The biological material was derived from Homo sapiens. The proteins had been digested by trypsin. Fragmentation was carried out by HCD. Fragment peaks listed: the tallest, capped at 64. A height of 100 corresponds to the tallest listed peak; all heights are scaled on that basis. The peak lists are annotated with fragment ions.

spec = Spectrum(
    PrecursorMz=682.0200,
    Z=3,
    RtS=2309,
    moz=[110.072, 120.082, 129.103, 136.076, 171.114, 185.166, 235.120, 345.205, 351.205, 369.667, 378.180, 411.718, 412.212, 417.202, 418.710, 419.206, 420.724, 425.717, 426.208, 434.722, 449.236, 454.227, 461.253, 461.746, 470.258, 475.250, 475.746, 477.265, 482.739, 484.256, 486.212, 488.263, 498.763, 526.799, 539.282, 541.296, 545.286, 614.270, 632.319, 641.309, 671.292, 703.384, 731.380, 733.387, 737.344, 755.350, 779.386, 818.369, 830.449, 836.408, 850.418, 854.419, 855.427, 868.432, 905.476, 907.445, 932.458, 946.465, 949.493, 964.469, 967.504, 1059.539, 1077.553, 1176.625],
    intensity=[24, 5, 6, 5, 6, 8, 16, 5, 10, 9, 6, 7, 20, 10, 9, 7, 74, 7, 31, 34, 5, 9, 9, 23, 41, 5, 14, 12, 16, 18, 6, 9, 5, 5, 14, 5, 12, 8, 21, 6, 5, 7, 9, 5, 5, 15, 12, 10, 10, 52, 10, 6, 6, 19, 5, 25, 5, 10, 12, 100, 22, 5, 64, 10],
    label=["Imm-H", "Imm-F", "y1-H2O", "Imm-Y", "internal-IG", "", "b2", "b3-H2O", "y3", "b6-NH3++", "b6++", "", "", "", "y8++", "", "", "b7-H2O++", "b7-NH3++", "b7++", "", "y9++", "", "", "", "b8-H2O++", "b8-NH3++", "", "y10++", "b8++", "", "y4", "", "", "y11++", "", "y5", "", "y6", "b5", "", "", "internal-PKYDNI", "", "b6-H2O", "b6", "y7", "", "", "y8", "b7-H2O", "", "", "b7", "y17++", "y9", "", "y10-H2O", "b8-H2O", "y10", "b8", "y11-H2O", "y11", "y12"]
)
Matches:
  HPKYDNIVIGAGFSGHGFK | firm
PTMs: none | Formula: C95H138N26O25 | Calculated mass: 2043.0326 Da | Mass error: +2.7 ppm | Intensity explained: 69% | Backbone bonds with an ion: 13 of 18 | Measured neutral mass: 2043.038 Da